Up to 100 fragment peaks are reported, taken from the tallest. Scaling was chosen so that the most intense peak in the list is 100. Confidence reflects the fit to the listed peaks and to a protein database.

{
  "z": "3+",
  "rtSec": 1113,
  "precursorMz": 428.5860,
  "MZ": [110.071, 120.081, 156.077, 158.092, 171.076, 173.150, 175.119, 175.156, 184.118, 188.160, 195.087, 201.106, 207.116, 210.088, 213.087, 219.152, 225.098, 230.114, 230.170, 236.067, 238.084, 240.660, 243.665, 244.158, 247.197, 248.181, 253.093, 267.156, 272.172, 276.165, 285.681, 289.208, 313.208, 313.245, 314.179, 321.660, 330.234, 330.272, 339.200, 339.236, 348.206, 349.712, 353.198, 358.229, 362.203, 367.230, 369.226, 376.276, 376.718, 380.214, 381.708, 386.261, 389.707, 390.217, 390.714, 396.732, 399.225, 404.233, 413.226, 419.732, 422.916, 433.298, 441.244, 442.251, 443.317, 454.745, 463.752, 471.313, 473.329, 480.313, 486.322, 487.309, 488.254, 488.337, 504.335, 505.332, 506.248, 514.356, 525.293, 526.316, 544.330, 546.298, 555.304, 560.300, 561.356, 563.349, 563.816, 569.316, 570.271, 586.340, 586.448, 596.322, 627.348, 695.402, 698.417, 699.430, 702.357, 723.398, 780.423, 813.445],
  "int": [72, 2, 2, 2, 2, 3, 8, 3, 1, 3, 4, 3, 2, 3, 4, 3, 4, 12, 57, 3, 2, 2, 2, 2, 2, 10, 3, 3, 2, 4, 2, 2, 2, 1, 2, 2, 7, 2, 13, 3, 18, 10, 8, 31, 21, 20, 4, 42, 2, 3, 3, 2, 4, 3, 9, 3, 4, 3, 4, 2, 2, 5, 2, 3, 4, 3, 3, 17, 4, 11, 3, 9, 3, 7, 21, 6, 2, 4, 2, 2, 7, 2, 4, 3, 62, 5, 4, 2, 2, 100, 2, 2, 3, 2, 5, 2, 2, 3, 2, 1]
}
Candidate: [+229.1629]-HLEGGGQK[+229.1629] - 0.85
Modified residues: a TMT 6/10/11-plex tag on the N-terminus and a TMT 6/10/11-plex tag on K8
Molecular formula: C50[13C]8H96N14[15N]2O16
Theoretical neutral mass: 1282.7399 Da
Share of listed intensity explained: 47%
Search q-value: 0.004
Neutral mass: 1282.736 Da
Explained peaks: 110.071 -> Imm-H, 184.118 -> b1++, 230.170 -> cleaved tag, 240.660 -> b2++, 244.158 -> y2-NH3++, 339.236 -> a1, 353.198 -> b5-H2O++, 362.203 -> b5++, 367.230 -> b1, 376.276 -> y1, 381.708 -> b6-H2O++, 390.714 -> b6++, 422.916 -> p-NH3+++, 454.745 -> b7++, 480.313 -> b2, 486.322 -> y2-H2O, 487.309 -> y2-NH3, 504.335 -> y2, 544.330 -> y3-NH3, 561.356 -> y3, 695.402 -> a5, 723.398 -> b5, 780.423 -> b6

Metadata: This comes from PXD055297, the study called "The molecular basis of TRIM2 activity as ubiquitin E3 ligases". Organisms in this study: Homo sapiens and Mus musculus. Experimental condition: method: TMT isobaric labelling, high pH reversed-phase fractionation, nanoLC-MS/MS DDA; fraction: fraction 10. Proteins were cut into peptides with trypsin. The method of fragmentation was HCD.